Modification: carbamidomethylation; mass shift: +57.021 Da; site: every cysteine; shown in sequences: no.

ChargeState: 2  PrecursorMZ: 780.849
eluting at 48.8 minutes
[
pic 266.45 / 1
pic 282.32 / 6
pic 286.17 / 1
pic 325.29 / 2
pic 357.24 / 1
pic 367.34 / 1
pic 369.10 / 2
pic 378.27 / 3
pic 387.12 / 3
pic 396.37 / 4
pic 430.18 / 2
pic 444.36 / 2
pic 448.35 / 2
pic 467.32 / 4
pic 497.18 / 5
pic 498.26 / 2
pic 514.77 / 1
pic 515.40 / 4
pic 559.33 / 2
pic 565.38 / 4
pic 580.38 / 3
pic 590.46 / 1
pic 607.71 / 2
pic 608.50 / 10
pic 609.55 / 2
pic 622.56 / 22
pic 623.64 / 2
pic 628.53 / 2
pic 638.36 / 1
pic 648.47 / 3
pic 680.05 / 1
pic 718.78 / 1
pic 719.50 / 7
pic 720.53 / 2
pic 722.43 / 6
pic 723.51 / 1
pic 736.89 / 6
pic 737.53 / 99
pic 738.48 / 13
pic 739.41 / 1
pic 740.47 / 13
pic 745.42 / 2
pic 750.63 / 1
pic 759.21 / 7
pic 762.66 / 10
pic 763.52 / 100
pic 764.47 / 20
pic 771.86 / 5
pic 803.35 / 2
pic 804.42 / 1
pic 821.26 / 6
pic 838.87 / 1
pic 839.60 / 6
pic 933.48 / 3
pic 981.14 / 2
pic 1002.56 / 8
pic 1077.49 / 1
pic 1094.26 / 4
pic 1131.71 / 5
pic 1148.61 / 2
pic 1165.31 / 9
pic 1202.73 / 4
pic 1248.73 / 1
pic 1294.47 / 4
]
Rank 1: NDEAEYVCIAENK[Label:13C(6)] [99%]
Modified residues: a heavy SILAC label on K13
Elemental formula: C58[13C]6H99N17O26S
Bond coverage: 9 of 12
Stretches of unproven order: N1-E3, N12-K13
Peak assignments: y3-H2O+ (378.27) | y3+ (396.37) | y4+ (467.32) | b5+ (559.33) | y5+ (580.38) | y6+ (740.47) | parent-H2O++ (771.86) | b7-H2O+ (803.35) | b7+ (821.26) | y7+ (839.60) | y8+ (1002.56) | y9+ (1131.71) | b10+ (1165.31) | y10+ (1202.73) | b11+ (1294.47)

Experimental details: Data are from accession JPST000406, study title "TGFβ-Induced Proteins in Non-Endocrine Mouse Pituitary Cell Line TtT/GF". Organism: Mus musculus. Conditions of this sample: strain: TtT/GF; material: cultured cells; silac mix: vehicle (light) and TGFβ (heavy); fraction: fraction 1. Cleavage enzyme: trypsin. Spectra from LTQ Orbitrap. MS2 resolution: low (0.5 m/z tolerance).